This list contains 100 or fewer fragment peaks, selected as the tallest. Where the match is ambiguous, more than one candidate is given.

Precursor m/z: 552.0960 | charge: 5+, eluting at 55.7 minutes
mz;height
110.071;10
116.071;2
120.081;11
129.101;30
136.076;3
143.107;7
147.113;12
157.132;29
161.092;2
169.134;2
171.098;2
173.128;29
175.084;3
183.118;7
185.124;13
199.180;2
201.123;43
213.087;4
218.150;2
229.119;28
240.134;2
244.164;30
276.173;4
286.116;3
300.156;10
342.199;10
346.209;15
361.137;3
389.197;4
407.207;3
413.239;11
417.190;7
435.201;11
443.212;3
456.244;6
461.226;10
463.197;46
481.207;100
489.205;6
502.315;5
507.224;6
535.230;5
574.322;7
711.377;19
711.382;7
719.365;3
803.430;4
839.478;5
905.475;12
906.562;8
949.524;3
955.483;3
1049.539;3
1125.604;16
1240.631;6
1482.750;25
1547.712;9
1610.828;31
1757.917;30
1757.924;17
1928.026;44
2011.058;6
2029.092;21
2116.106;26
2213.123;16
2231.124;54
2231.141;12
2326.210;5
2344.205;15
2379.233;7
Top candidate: IDIAIDSTGIFKELDSAQKHIDAGAK
Confidence: 99%
Close rivals: nothing close
Mods: none
Monoisotopic mass: 2755.4392 Da
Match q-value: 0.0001
Order taken from the database: I1-D2, G9-I10, E13-L14, S16-Q18, I21-D22, A23-G24
Marked peaks: [(147.113, "y1"), (218.150, "y2"), (346.209, "y4"), (574.322, "y6"), (711.377, "y7"), (839.478, "y8"), (1125.604, "y11"), (1240.631, "y12"), (1482.750, "y14"), (1610.828, "y15"), (1757.917, "y16"), (1928.026, "y18"), (2029.092, "y19"), (2116.106, "y20"), (2231.124, "y21"), (2344.205, "y22"), (229.119, "b2"), (342.199, "b3"), (413.239, "b4"), (129.101, "y1-H2O"), (949.524, "y9-H2O"), (2011.058, "y19-H2O"), (1049.539, "y20-H2O^2"), (2213.123, "y21-H2O"), (2326.210, "y22-H2O"), (201.123, "a2"), (276.173, "FK internal"), (300.156, "DIA internal"), (361.137, "DSTG internal"), (110.071, "H immonium"), (120.081, "F immonium")]

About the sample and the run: Enzyme: trypsin.